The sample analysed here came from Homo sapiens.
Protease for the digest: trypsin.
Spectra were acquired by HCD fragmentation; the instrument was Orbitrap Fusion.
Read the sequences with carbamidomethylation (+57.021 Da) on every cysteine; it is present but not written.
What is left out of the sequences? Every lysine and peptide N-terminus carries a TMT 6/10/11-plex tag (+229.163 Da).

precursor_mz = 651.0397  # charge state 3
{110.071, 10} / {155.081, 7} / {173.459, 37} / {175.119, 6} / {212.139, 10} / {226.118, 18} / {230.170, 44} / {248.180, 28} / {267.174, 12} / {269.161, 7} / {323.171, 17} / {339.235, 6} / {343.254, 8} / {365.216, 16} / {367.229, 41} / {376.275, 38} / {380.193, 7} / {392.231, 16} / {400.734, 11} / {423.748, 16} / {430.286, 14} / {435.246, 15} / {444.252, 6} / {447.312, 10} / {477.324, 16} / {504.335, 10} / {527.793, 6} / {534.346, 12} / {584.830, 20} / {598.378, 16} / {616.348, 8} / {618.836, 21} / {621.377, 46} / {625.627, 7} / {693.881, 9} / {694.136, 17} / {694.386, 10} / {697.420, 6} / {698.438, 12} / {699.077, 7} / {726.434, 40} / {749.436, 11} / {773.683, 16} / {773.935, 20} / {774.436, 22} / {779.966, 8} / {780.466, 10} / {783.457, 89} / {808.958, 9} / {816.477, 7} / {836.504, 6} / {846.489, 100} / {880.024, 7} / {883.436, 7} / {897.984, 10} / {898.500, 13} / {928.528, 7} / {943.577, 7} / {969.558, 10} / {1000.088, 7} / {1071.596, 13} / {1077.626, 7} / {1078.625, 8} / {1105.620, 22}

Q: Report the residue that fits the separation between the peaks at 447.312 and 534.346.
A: Subtraction gives 87.034, which matches the residue mass of serine (S) (87.032).

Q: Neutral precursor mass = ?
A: The m/z less the proton mass (1.00728), all multiplied by 3, is 1950.097 Da.

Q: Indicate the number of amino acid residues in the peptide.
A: The peptide is 15 residues long.

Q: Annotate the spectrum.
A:
- 376.275: y1 +K
- 447.312: y2 +A
- 534.346: y3 +S
- 621.377: y4 +S
- 749.436: y5 +Q
- 846.489: y6 +P
- 423.748: y6 2+
- 1071.596: y8 +PQ
- 584.830: y9 2+ +P
- 343.254: b1 +L
- 430.286: b2 +S
- 598.378: b4 +PA
- 726.434: b5 +Q
- 783.457: b6 +G
- 1105.620: b9 +PPQ
- 527.793: y8-NH3 2+
- 698.438: a5
- 1077.626: a9
- 155.081: internal GP
- 226.118: internal PQ
- 323.171: internal PPQ
- 380.193: internal QGPP
- 230.170: whole tag
- 1078.625: a9 iso1

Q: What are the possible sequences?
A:
  LSPAQGPPQPQSSAK, probability 99%

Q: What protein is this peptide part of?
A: WD repeat-containing protein 91 (WDR91, A4D1P6), residues 276 to 290.

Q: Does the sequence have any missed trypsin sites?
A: No site was missed.